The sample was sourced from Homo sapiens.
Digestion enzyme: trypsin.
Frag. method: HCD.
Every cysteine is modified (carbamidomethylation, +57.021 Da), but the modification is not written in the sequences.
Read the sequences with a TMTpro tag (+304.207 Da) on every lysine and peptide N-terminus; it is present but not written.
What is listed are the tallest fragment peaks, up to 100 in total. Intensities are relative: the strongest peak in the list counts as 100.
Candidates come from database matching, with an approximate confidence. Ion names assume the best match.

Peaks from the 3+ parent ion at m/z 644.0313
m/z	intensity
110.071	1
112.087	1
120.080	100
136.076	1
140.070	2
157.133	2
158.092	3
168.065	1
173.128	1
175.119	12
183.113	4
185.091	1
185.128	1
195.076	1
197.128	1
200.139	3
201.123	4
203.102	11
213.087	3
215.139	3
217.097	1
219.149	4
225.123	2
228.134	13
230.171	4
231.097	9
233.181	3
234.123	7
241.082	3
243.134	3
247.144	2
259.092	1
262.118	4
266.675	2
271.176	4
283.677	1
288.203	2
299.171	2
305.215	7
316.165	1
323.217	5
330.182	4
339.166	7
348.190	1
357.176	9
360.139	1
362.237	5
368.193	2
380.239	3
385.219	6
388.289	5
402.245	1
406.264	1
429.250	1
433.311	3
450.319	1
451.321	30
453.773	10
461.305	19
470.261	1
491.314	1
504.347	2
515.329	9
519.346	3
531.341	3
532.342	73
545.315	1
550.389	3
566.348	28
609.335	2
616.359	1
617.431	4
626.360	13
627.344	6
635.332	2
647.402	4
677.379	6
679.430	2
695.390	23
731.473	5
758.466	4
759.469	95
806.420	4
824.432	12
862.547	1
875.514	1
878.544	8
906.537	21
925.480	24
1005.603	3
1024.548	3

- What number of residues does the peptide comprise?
  Its length is 12 residues.

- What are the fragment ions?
  451.321: y1
566.348: y2
283.677: y2(2+)
695.390: y3
824.432: y4
925.480: y5
1024.548: y6
362.237: b1
461.305: b2
532.342: b3
759.469: b5
906.537: b6
1005.603: b7
677.379: y3-H2O
806.420: y4-H2O
433.311: a2
504.347: a3
731.473: a5
878.544: a6
157.133: internal AI-CO
173.128: internal VT-CO
183.113: internal VT-H2O
185.128: internal AI
200.139: internal IN-CO
201.123: internal VT
203.102: internal TE-CO
213.087: internal TE-H2O
219.149: internal FV-CO
228.134: internal IN
231.097: internal TE
234.123: internal NF-CO
241.082: internal EE-H2O
247.144: internal FV
259.092: internal EE
262.118: internal NF
299.171: internal AIN
330.182: internal FVT-H2O
348.190: internal FVT
360.139: internal TEE
120.080: Imm-F
305.215: tag ion

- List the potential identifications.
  {"GVAINFVTEEDK": 0.99}